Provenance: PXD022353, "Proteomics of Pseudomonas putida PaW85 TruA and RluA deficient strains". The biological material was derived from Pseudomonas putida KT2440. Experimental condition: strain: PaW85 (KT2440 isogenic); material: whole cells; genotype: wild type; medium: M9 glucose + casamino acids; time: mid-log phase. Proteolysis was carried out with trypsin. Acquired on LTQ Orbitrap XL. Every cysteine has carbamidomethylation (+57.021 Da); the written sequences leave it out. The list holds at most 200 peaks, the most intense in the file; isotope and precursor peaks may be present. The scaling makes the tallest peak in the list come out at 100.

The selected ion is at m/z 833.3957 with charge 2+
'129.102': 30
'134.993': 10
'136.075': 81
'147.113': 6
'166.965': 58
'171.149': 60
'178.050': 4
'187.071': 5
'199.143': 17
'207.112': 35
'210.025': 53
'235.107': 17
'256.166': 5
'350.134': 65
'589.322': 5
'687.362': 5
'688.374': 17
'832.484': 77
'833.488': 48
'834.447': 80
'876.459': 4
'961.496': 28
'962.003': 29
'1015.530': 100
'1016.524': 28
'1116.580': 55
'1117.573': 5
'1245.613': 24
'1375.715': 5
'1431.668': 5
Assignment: YADAETPTEVAEELK
Confidence: confident
Share of listed intensity explained: 47%; Backbone bonds with an ion: 8 of 14; Protein's organism: Pseudomonas putida; Neutral mass: 1664.777 Da
Ion assignments: y1-H2O (129.102), imm(Y) (136.075), y1 (147.113), AD internal (187.071), a2 (207.112), b2 (235.107), b3 (350.134), y5 (589.322), y6 (688.374), y9 (1015.530), y10 (1116.580), y10 iso1 (1117.573), y11 (1245.613), y13 (1431.668)